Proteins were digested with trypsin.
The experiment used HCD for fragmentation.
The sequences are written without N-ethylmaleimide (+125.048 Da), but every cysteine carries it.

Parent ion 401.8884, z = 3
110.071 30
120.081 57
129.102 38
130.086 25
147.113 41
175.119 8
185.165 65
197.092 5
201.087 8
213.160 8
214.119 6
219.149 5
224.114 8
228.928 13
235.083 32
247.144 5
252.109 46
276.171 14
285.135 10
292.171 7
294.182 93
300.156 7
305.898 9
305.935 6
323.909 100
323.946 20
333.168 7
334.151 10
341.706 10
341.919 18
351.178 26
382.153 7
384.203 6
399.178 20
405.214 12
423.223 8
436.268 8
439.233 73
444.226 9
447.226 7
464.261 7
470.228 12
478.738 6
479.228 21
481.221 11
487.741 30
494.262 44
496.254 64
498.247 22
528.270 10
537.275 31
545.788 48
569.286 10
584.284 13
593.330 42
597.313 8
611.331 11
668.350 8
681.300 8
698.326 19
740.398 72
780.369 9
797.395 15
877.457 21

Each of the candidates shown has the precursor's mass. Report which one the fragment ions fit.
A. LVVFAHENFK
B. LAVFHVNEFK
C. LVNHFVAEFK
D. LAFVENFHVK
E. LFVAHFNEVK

Answer: C
Match counts for b and y ions: 6 for A, 5 for B, 13 for C, 2 for D and 2 for E.

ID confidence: 0.99
Assigned peaks: [(110.07, "imm H"), (120.08, "imm F"), (129.10, "y1-H2O+"), (130.09, "y1-NH3+"), (147.11, "y1+"), (185.17, "a2+"), (201.09, "int(AE)"), (213.16, "b2+"), (214.12, "int(VN)"), (219.15, "int(FV-CO)"), (224.11, "int(NH-CO)"), (247.14, "int(FV)"), (252.11, "int(NH)"), (276.17, "y2-H2O+"), (285.14, "int(HF)"), (294.18, "y2+"), (300.16, "int(VAE)"), (351.18, "int(VNH)"), (384.20, "int(HFV)"), (399.18, "int(NHF)"), (405.21, "y3-H2O+"), (423.22, "y3+"), (436.27, "a4+"), (439.23, "y7++"), (447.23, "b8-NH3++"), (464.26, "b4+"), (487.74, "y8-NH3++"), (494.26, "y4+"), (496.25, "y8++"), (498.25, "int(VNHF)"), (537.28, "y9-NH3++"), (545.79, "y9++"), (593.33, "y5+"), (611.33, "b5+"), (740.40, "y6+"), (877.46, "y7+")]